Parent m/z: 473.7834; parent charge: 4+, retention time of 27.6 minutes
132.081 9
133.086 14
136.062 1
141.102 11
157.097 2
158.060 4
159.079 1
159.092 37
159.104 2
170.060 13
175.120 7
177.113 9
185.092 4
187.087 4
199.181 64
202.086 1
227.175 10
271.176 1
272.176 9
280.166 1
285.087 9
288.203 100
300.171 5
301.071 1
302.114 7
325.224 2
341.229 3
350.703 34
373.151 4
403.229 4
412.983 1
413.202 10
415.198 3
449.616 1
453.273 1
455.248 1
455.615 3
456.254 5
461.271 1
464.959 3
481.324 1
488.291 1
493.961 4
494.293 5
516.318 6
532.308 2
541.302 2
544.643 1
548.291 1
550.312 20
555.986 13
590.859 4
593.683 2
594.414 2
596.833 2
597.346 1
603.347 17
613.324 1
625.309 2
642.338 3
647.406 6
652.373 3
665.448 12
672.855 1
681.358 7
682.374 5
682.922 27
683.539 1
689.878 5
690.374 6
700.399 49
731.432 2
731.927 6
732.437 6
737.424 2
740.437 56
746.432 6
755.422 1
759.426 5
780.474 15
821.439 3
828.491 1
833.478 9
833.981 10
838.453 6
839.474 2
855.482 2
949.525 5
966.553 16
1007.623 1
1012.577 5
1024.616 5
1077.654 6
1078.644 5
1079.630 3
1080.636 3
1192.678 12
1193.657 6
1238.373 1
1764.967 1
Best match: LLWDALRPVKPSIDLR (0.99)
Modifications: none
Backbone bonds with an ion: 14 of 15
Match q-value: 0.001
Taxon: Caulobacter vibrioides
Observed mass: 1891.104 Da
Identified fragments: 288.203 y2, 199.181 a2, 740.437 y13²⁺, 700.399 y6, 159.092 imm(W), 350.703 y6²⁺, 682.922 y12²⁺, 603.347 y5, 555.986 y14³⁺, 227.175 b2, 413.202 PSID internal, 833.981 y14²⁺ iso1, 833.478 y14²⁺, 272.176 LW-CO internal, 175.120 y1, 302.114 WD internal, 516.318 y4, 647.406 y11²⁺, 731.927 y13-NH3²⁺, 456.254 DALR internal, 300.171 LW internal, 1024.616 y9, 494.293 y13³⁺ iso1, 403.229 y3, 493.961 y13³⁺, 590.859 y10²⁺, 373.151 WDA internal, 185.092 PS internal, 415.198 LWD internal, 455.615 y12³⁺, 341.229 ALR internal, 593.683 y15³⁺, 157.097 PS-CO internal, 731.432 y13-H2O²⁺, 325.224 PVK internal, 271.176 y2-NH3, 481.324 RPVK internal, 828.491 y7

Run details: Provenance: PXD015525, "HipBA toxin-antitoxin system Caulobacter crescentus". Species: Caulobacter vibrioides NA1000. Sample details: strain: NA1000; material: cells; genotype: wild type; time: exponential phase; medium: PYE; extract: SCX fraction, IMAC phosphopeptide enrichment. Protease for the digest: trypsin. Acquisition details: instrument Q Exactive, fragmentation HCD.